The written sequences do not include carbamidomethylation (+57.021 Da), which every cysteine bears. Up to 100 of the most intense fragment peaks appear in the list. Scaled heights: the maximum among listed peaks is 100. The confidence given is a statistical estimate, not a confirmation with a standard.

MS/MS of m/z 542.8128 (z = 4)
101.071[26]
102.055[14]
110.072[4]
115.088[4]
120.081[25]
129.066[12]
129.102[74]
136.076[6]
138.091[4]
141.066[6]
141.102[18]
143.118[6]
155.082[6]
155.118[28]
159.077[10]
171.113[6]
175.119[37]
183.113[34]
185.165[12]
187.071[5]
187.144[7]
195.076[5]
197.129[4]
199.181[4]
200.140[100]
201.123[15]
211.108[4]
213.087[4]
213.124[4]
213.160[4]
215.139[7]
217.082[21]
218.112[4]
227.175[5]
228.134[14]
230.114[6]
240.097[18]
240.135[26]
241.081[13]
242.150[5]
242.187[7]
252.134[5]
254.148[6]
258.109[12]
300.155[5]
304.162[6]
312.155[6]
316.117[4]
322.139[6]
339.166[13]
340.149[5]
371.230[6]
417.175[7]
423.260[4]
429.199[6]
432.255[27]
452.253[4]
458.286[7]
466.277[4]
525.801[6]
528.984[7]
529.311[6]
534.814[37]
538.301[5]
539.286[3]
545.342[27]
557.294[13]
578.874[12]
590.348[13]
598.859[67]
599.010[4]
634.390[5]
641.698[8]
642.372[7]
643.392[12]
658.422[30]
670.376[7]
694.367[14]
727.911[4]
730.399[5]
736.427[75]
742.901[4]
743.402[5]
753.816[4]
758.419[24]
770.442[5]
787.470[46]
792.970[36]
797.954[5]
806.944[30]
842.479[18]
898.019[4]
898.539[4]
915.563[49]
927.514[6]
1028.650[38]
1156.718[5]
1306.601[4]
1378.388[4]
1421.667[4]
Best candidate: NLQEVLGEEKLKEILKER, probability 99%
Chemical formula: C95H166N26O31 | Bonds covered: 13 of 17 | Organism: Homo sapiens | Residues the ladder does not order: N1-L2, Q3-V5, G7-E8
Ions assigned: y1 = 175.119 | y2 = 304.162 | y3 = 432.255 | y4 = 545.342 | y5 = 658.422 | y6 = 787.470 | y7 = 915.563 | y7++ = 458.286 | y8 = 1028.650 | y9++ = 578.874 | y10++ = 643.392 | y12++ = 736.427 | y13++ = 792.970 | y13+++ = 528.984 | b2 = 228.134 | y6-NH3 = 770.442 | y7-NH3 = 898.539 | y10-H2O++ = 634.390 | y12-NH3++ = 727.911 | y15-H2O++ = 898.019 | b2-NH3 = 211.108 | b3-NH3 = 339.166 | a2 = 200.140 | int LG-CO = 143.118 | int GE-CO = 159.077 | int LG = 171.113 | int VL-CO = 185.165 | int GE = 187.071 | int IL-CO = 199.181 | int VL = 213.160 | int IL = 227.175 | int QE-CO = 230.114 | int QE-H2O = 240.097 | int LQ = 242.150 | int KL = 242.187 | int QE = 258.109 | int LGE = 300.155 | int EKL = 371.230 | int LGEE = 429.199 | imm Q = 101.071 | imm E = 102.055

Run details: The biological material was derived from Homo sapiens. The sample: material: peripheral blood mononuclear cells; treatment: inflammatory stimulation; extract: cytoplasmic protein fraction; method: Q Exactive, shotgun LC-MS/MS. Digestion: trypsin. For these spectra the fragmentation method was HCD.